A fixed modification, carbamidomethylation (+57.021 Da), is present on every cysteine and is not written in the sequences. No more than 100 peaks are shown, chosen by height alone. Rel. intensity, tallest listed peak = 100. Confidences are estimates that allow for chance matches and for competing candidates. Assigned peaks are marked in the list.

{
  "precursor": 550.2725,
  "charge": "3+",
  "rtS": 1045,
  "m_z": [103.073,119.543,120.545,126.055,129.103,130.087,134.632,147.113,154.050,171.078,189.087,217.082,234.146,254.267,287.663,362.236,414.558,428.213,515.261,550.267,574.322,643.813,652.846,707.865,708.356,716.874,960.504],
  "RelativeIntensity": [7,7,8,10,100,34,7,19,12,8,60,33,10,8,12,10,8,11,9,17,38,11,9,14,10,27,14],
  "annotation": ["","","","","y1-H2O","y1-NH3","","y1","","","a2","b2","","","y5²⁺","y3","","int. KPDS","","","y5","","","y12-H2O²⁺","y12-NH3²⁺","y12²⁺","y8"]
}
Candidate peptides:
1) SEENTKEEKPDSKK 90%
Elemental formula: C67H113N19O29
Calculated mass: 1647.7952 Da
Precursor mass error: +0.3 ppm
Intensity explained: 74%
Neutral mass: 1647.796 Da

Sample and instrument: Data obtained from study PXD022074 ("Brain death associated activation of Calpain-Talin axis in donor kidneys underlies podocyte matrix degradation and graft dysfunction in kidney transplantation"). Sample from Homo sapiens. Recorded for this sample: run type: fraction series; material: kidney cortex biopsy, pooled; fraction: gel slice 14. Proteins were proteolysed with trypsin. Note that the instrument was Q Exactive HF.